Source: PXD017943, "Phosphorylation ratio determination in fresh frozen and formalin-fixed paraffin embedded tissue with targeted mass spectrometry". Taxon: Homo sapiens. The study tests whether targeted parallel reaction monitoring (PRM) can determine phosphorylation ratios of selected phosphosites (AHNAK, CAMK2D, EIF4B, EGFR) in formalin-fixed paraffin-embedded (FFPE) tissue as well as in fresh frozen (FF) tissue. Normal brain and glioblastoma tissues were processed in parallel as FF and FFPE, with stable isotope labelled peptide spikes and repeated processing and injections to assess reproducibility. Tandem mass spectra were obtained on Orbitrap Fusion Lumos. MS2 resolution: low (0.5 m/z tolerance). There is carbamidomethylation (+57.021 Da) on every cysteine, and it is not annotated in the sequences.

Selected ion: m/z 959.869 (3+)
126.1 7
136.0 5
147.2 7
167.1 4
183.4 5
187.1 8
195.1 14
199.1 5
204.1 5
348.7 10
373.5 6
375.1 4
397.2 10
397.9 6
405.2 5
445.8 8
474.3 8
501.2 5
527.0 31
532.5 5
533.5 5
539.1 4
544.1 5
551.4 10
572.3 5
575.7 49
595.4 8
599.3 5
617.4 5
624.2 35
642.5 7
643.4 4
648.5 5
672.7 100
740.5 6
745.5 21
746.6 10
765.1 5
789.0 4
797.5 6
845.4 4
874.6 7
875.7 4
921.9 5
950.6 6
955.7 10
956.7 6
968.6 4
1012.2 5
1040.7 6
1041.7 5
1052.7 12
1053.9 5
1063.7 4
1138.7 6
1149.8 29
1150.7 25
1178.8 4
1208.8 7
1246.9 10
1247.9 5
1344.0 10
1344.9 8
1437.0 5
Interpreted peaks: none made
First choice: unidentified
Measured neutral mass: 2876.585 Da